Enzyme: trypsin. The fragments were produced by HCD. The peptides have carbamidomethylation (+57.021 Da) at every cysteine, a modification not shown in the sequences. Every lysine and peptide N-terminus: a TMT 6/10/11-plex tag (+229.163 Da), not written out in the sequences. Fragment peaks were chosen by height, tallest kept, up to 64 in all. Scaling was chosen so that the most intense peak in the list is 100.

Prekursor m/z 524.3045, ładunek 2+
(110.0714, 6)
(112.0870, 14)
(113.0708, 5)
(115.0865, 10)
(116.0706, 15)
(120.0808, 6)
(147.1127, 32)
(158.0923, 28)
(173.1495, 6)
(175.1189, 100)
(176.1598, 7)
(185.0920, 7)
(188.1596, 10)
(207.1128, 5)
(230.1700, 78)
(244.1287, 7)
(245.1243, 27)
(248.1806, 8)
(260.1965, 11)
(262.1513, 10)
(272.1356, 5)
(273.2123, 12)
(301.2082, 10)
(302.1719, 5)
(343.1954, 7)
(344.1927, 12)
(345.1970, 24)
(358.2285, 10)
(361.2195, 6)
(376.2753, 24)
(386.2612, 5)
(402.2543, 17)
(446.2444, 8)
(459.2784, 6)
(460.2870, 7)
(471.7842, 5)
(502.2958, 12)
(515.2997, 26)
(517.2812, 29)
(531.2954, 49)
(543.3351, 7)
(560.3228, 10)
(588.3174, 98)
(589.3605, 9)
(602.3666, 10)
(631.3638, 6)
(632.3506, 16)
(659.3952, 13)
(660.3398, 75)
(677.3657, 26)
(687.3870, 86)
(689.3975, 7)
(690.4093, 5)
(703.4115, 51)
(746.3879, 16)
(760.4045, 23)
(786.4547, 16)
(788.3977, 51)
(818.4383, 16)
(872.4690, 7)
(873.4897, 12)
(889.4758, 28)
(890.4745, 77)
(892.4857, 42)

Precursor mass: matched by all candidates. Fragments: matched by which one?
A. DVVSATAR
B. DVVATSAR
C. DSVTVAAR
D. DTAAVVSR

D

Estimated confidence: very high
Peaks accounted for: y(1) (175.1189) | y(2) (262.1513) | y(3) (361.2195) | y(4) (460.2870) | y(6) (602.3666) | y(7) (703.4115) | b(1) (345.1970) | b(2) (446.2444) | b(3) (517.2812) | b(4) (588.3174) | b(5) (687.3870) | b(6) (786.4547) | b(7) (873.4897) | y(1)-NH3 (158.0923) | y(2)-NH3 (245.1243) | y(3)-NH3 (344.1927) | a(4) (560.3228) | a(5) (659.3952) | p-H2O 2+ (515.2997) | int. TAA (244.1287) | int. TAAV (343.1954) | imm R-NH3 (112.0870) | whole tag (230.1700)